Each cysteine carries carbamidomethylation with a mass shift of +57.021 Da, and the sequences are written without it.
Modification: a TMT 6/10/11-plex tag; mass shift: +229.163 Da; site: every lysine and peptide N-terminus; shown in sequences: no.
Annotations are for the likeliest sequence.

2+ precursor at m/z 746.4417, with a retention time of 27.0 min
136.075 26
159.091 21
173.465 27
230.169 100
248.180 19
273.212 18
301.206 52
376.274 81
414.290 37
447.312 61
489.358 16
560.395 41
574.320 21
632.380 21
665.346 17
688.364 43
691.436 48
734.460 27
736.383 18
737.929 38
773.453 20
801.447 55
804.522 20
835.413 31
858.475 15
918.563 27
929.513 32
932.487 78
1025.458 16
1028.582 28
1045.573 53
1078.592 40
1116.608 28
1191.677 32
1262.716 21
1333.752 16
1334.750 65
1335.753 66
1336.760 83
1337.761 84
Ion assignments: 230.169: intact tag | 273.212: a1 | 301.206: b1 | 376.274: y1 | 414.290: b2 | 447.312: y2 | 560.395: y3 | 574.320: b3 | 688.364: b4 | 691.436: y4 | 737.929: p-NH3 2+ | 773.453: a5 | 801.447: b5 | 804.522: y5 | 918.563: y6 | 932.487: b6 | 1045.573: b7 | 1078.592: y7 | 1116.608: b8 | 1191.677: y8
Possible sequences:
1. ALCNLMIAK	very strong
Modifications: only the fixed ones; Chemical formula: C60[13C]8H120N14[15N]2O16S2; Share of listed intensity explained: 58%; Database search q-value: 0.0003; From protein: Putative TATA binding protein interacting protein (CTHT_0027780, G0S784); Observed mass: 1490.869 Da; Order not fixed by the main ion series: none

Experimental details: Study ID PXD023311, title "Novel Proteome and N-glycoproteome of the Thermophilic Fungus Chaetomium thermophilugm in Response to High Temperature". The origin of the sample is Thermochaetoides thermophila. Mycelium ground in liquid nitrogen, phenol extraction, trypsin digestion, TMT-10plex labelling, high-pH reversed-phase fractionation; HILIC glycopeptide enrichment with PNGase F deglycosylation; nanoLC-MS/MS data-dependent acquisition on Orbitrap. Sample conditions: strain: CGMCC 3.17990; material: mycelium; medium: CCM medium; time: 3 days growth; temperature: 30, 50 and 55 °C mixed in one TMT set; fraction: 13. The peptides result from digestion with trypsin. Precursors were fragmented using HCD; instrument: Q Exactive Plus.